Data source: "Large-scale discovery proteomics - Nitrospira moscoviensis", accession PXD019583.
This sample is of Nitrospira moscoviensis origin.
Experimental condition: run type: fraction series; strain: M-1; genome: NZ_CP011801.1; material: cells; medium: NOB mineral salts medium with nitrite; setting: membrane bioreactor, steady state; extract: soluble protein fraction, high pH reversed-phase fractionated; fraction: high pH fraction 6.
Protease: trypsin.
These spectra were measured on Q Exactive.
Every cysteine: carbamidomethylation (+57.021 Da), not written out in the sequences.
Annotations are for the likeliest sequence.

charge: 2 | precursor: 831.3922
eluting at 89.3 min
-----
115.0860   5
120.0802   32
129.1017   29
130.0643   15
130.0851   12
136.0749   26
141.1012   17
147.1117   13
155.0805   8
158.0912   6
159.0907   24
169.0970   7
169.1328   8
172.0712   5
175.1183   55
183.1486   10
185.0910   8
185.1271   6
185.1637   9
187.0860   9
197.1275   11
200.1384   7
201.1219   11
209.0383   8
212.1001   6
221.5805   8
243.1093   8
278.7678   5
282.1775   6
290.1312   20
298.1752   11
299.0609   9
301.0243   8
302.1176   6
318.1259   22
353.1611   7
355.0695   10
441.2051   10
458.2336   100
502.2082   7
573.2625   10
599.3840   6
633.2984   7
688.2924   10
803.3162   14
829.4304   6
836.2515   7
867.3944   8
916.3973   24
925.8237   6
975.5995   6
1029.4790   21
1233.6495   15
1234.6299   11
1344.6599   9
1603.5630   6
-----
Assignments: y1 at 175.12; y4 at 458.23; y5 at 573.26; y6 at 688.29; y7 at 803.32; y8 at 916.40; y9 at 1029.48; y12 at 1344.66; b2 at 318.13; b5 at 633.30; y1-NH3 at 158.09; y4-NH3 at 441.21; b4-H2O at 502.21; a2 at 290.13; int PA-CO at 141.10; int PA at 169.10; immonium W at 159.09
Sequence: MWTTLLLDDDPADR
Estimated confidence: confident
Modifications: none
Monoisotopic mass: 1660.7767 Da
Bond coverage: 8 of 13
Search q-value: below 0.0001